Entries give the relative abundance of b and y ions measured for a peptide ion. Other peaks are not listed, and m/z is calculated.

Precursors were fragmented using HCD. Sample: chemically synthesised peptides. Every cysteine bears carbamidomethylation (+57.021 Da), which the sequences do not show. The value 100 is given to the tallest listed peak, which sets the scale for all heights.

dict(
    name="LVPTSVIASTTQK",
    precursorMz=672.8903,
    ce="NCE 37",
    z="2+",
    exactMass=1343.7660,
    mz_array=np.array([147.113, 213.160, 275.171, 376.219, 477.267, 498.292, 564.299, 566.814, 635.336, 748.420, 847.488, 934.520, 1035.568, 1132.621]),
    intensity_array=np.array([22.7, 18.4, 19.8, 35.2, 24.8, 9.5, 58.9, 17.5, 93.1, 81.4, 32.3, 100.0, 65.5, 48.4]),
    annotation=["y1", "b2", "y2", "y3", "y4", "b5", "y5", "y11++", "y6", "y7", "y8", "y9", "y10", "y11"]
)

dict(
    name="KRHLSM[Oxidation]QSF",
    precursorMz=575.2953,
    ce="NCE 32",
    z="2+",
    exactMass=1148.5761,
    mz_array=np.array([166.086, 253.118, 268.177, 285.203, 381.177, 422.262, 449.240, 492.756, 535.346, 622.378, 865.387]),
    intensity_array=np.array([26.9, 34.9, 27.7, 36.9, 37.8, 27.8, 29.9, 100.0, 42.3, 30.4, 41.7]),
    annotation=["y1", "y2", "b4++", "b2", "y3", "b3", "b7++", "b8++", "b4", "b5", "y7"]
)

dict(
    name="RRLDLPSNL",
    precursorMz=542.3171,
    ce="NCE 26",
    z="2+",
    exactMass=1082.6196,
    mz_array=np.array([132.102, 246.145, 271.164, 313.210, 327.706, 333.177, 376.232, 419.748, 426.294, 430.230, 476.770, 541.320, 543.314, 654.405]),
    intensity_array=np.array([1.6, 6.3, 11.6, 5.9, 7.1, 1.9, 4.1, 5.4, 1.8, 34.3, 28.9, 100.0, 97.0, 14.3]),
    annotation=["y1", "y2", "b4++", "b2", "b5++", "y3", "b6++", "b7++", "b3", "y4", "b8++", "b4", "y5", "b5"]
)

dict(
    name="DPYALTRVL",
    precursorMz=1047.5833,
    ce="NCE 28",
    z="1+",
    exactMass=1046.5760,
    mz_array=np.array([447.187, 560.271, 661.319, 817.420, 835.504, 916.489, 932.556]),
    intensity_array=np.array([1.1, 1.3, 0.6, 1.5, 0.9, 1.4, 100.0]),
    annotation=["b4", "b5", "b6", "b7", "y7", "b8", "y8"]
)

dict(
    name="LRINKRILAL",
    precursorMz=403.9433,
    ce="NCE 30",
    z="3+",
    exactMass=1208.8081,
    mz_array=np.array([132.102, 203.139, 270.192, 391.261, 447.803, 497.319, 504.345, 539.864, 548.869, 585.408, 625.414, 713.503]),
    intensity_array=np.array([42.9, 12.6, 3.5, 36.0, 21.3, 2.0, 53.6, 100.0, 9.6, 2.0, 2.2, 0.6]),
    annotation=["y1", "y2", "b2", "b6++", "b7++", "b4", "b8++", "b9++", "y9++", "y5", "b5", "y6"]
)